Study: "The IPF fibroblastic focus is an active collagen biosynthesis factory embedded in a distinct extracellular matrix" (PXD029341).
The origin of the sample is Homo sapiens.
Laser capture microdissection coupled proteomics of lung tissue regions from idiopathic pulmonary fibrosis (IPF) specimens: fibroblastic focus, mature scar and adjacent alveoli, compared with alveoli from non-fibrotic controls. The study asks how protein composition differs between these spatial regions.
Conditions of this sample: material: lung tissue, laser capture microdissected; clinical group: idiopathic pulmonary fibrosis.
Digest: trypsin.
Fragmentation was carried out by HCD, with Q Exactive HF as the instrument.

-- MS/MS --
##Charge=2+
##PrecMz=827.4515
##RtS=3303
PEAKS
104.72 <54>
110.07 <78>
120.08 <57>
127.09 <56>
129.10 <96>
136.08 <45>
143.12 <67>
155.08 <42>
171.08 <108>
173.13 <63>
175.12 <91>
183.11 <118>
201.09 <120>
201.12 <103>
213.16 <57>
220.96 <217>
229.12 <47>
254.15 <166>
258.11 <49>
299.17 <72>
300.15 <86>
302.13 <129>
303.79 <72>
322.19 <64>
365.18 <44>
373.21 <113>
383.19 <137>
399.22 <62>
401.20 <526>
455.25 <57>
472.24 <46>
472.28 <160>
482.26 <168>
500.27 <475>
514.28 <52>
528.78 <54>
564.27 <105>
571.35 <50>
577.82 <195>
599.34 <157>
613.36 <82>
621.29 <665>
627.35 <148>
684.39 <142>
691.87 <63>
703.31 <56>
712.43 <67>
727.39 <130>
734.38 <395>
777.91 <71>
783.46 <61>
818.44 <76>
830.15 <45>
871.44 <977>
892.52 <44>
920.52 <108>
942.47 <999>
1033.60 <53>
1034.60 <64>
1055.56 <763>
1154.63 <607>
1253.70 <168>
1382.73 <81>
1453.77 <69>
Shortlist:
1. VTAEVVLAHLGGGSTSR (prob. 99%)
Molecular formula: C70H120N22O24
Theoretical neutral mass: 1652.8846 Da
Precursor mass error: +2.3 ppm
Explained intensity: 85%
Backbone bonds with an ion: 12 of 16
Species: Homo sapiens
Fragment annotation: {"H immonium": 110.07, "a(2)": 173.13, "y(1)": 175.12, "b(2)-18": 183.11, "AE internal": 201.09, "b(2)": 201.12, "VL internal": 213.16, "EV internal": 229.12, "b(3)-18": 254.15, "AEV internal": 300.15, "TAE internal": 302.13, "LAH internal": 322.19, "a(4)": 373.21, "b(4)-18": 383.19, "AEVV internal": 399.22, "b(4)": 401.20, "a(5)": 472.28, "b(5)-18": 482.26, "b(5)": 500.27, "y(6)": 564.27, "a(6)": 571.35, "y(12)^2": 577.82, "b(6)": 599.34, "y(7)": 621.29, "y(13)^2": 627.35, "y(14)^2": 691.87, "b(7)": 712.43, "y(15)^2": 727.39, "y(8)": 734.38, "y(16)^2": 777.91, "b(8)": 783.46, "precursor-18^2": 818.44, "y(9)": 871.44, "a(9)": 892.52, "b(9)": 920.52, "y(10)": 942.47, "b(10)": 1033.60, "b(10) isotope": 1034.60, "y(11)": 1055.56, "y(12)": 1154.63, "y(13)": 1253.70, "y(14)": 1382.73, "y(15)": 1453.77}